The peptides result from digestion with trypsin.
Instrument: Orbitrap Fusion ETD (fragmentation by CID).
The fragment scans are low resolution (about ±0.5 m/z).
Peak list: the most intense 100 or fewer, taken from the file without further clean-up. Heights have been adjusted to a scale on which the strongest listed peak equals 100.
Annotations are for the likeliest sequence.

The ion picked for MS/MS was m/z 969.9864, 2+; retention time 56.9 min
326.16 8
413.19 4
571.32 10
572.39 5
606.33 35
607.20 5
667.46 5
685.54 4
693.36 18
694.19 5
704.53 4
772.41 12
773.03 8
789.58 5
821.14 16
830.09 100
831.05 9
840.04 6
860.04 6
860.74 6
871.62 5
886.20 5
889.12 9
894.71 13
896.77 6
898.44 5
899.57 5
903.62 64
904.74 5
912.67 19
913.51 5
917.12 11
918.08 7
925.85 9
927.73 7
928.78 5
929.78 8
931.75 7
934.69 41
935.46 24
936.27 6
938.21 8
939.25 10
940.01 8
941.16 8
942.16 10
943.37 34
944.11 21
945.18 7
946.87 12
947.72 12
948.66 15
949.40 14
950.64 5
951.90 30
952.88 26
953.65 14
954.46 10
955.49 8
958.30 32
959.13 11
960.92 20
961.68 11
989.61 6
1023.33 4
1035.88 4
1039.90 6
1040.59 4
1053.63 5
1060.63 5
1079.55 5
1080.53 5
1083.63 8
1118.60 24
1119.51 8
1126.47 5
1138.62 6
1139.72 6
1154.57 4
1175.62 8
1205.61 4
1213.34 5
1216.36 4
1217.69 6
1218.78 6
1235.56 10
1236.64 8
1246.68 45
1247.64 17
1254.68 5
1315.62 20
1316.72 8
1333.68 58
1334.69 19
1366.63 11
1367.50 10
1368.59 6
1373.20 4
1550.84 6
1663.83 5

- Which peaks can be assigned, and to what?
  830.09 b15²⁺
903.62 b16²⁺
1333.68 b12
1246.68 b11
606.33 y5
1118.60 b9
960.92 p-H2O²⁺
1315.62 b12-H2O
1334.69 b12 isotope
693.36 y6
1247.64 b11 isotope
772.41 b14²⁺
1366.63 y12
1235.56 y11
1367.50 y12 isotope
1119.51 b9 isotope
1236.64 y11 isotope
1175.62 b10
989.61 b8
1550.84 y14
1079.55 y10
1663.83 y15
607.20 y5 isotope
1080.53 y10 isotope
694.19 y6 isotope
704.53 b6

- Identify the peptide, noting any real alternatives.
  KFLALMREEGASPLDFD (very high)

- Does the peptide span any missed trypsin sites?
  Missed cleavage count: 2; located after K1 and R7.